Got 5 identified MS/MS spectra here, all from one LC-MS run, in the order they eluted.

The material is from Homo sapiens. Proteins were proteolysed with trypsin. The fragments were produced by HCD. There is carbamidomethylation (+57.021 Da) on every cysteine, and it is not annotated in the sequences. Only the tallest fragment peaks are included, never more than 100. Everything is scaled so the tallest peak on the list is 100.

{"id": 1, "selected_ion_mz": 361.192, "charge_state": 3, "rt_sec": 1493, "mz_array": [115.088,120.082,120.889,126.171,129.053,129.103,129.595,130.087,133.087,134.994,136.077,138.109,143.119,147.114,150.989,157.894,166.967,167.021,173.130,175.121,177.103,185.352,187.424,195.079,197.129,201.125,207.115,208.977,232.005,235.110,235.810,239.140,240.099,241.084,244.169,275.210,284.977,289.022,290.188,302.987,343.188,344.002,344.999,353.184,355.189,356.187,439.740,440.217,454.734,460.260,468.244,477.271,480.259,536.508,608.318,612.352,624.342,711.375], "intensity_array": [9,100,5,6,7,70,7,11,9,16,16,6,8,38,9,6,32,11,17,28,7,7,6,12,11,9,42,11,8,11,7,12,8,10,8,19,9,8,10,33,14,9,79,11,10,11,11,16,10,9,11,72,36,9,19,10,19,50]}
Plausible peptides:
#1 QELSFSDKK | very high, 99%
Explained intensity: 44%
From protein: Unconventional myosin-Vc (MYO5C, Q9NQX4)
Taxon: Homo sapiens
Measured neutral mass: 1080.554 Da
Annotated peaks:
120.082: immonium F
129.103: y1-H2O
129.595: y2-NH3²⁺
130.087: y1-NH3
138.109: y2²⁺
147.114: y1
239.140: y4²⁺
240.099: b2-H2O
241.084: b2-NH3
275.210: y2
353.184: b3-H2O
355.189: precursor-H2O³⁺
356.187: y6²⁺
440.217: b4-H2O
477.271: y4
624.342: y5
711.375: y6

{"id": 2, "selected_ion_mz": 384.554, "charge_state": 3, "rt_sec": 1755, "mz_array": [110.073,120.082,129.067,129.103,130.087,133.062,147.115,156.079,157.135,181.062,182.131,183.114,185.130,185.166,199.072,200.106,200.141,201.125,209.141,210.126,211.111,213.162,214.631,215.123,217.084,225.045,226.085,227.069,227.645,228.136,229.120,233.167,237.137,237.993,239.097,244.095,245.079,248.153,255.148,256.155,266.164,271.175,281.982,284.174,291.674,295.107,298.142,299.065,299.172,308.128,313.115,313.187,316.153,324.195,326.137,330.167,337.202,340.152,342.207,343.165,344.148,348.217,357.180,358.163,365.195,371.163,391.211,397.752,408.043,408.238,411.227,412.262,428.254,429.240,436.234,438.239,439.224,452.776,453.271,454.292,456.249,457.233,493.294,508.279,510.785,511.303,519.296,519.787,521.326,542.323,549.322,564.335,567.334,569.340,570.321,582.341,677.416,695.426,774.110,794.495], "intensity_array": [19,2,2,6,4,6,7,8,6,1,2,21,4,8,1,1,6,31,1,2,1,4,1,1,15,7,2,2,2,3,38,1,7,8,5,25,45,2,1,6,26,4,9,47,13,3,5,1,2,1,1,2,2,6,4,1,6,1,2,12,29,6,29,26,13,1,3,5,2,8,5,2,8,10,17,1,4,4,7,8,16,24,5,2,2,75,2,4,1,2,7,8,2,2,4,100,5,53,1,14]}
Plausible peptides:
#1 LDQ[+0.9840]VIAGAVHK | very high, 98%
Explained intensity: 69%
From protein: Modulator of apoptosis 1 (MOAP1, Q96BY2)
Taxon: Homo sapiens
Measured neutral mass: 1150.640 Da
Annotated peaks:
110.073: immonium H
129.067: int. AG
129.103: y1-H2O
130.087: y1-NH3
147.115: y1
157.135: int. IA-CO
185.130: int. IA
185.166: int. VI-CO
200.106: int. AGA
201.125: a2
209.141: int. VH-CO
211.111: b2-H2O
213.162: int. VI
217.084: int. DQ[+0.9840]-CO
227.645: y4²⁺
228.136: int. GAV
229.120: b2
237.137: int. VH
245.079: int. DQ[+0.9840]
256.155: y5²⁺
266.164: y2-H2O
284.174: y2
291.674: y6²⁺
299.172: int. AGAV
330.167: a3
340.152: b3-H2O
342.207: int. Q[+0.9840]VI
344.148: int. DQ[+0.9840]V
348.217: y7²⁺
358.163: b3
365.195: int. GAVH
397.752: y8²⁺
429.240: a4
439.224: b4-H2O
457.233: b4
510.785: y10-H2O²⁺
511.303: y5
519.787: y10²⁺
542.323: a5
570.321: b5
582.341: y6
695.426: y7
794.495: y8

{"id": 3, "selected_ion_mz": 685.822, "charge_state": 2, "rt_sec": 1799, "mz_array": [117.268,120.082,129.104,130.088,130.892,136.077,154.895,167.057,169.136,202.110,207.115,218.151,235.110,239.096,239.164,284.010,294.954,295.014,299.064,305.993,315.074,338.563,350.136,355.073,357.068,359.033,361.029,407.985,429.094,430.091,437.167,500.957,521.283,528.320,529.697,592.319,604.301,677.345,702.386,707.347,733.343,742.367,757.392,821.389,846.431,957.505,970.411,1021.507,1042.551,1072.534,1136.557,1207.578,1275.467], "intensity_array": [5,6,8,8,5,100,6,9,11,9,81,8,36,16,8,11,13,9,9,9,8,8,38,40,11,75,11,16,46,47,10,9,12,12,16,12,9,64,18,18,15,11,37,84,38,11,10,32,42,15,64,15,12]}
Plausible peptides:
#1 YADSLNDANM[+15.9949]LK | very high, 99%
Explained intensity: 44%
From protein: Unconventional myosin-Vc (MYO5C, Q9NQX4)
Taxon: Homo sapiens
Measured neutral mass: 1369.629 Da
Annotated peaks:
129.104: y1-H2O
130.088: y1-NH3
136.077: immonium Y
207.115: a2
235.110: b2
350.136: b3
437.167: b4
521.283: y4
528.320: y5-CH4SO
592.319: y5
604.301: y11²⁺
707.347: y6
757.392: y7-CH4SO
821.389: y7
957.505: y9-CH4SO
1021.507: y9
1072.534: y10-CH4SO
1207.578: y11

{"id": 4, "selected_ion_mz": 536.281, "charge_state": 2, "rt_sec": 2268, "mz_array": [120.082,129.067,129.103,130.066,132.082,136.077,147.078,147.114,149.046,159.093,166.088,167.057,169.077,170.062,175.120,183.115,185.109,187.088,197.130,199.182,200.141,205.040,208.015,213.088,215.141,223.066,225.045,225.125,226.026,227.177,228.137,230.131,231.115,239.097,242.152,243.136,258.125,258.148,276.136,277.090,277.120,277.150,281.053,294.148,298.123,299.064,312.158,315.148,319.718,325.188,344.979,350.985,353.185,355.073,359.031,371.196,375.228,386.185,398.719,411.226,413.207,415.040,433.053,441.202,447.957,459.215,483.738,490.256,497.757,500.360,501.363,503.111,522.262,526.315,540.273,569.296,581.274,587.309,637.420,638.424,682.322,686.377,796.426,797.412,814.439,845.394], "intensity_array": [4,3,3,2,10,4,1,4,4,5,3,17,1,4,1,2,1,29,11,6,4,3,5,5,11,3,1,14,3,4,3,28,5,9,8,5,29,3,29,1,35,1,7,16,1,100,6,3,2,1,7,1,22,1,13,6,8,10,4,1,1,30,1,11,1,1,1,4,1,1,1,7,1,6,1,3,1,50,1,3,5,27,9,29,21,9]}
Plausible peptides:
#1 AWQVPDVEK | very high, 99%
Explained intensity: 33%
From protein: Modulator of apoptosis 1 (MOAP1, Q96BY2)
Taxon: Homo sapiens
Measured neutral mass: 1070.547 Da
Annotated peaks:
129.103: y1-H2O
147.114: y1
159.093: immonium W
230.131: a2
258.125: b2
258.148: y2-H2O
312.158: int. VPD
325.188: int. QVP
375.228: y3
386.185: b3
398.719: y7-H2O²⁺
411.226: int. VPDV
441.202: int. PDVE
490.256: y4
569.296: y5-H2O
587.309: y5
686.377: y6
796.426: y7-H2O
797.412: y7-NH3
814.439: y7

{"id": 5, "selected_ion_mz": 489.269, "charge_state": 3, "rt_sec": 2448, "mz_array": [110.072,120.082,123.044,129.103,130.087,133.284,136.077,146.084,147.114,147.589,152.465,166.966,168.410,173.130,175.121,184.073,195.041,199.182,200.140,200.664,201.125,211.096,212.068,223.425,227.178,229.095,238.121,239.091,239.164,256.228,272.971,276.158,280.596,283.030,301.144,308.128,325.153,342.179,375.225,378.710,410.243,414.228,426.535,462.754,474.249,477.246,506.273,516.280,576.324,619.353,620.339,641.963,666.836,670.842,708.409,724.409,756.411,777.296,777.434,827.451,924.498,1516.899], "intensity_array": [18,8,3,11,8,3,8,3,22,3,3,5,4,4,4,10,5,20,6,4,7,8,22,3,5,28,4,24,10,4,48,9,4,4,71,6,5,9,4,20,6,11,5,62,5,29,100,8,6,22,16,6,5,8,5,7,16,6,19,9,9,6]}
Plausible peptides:
#1 NNLLSPAHIMVEK | very high, 99%
Explained intensity: 52%
From protein: RCC1 and BTB domain-containing protein 1 (RCBTB1, Q8NDN9)
Taxon: Homo sapiens
Measured neutral mass: 1464.785 Da
Annotated peaks:
110.072: immonium H
129.103: y1-H2O
130.087: y1-NH3
147.114: y1
173.130: int. LS-CO
199.182: int. LL-CO
201.125: int. LS
212.068: b2-NH3
227.178: int. LL
229.095: b2
276.158: y2
325.153: b3-NH3
342.179: b3
375.225: y3
378.710: y6²⁺
414.228: y7²⁺
462.754: y8²⁺
506.273: y4
619.353: y5
756.411: y6
827.451: y7
924.498: y8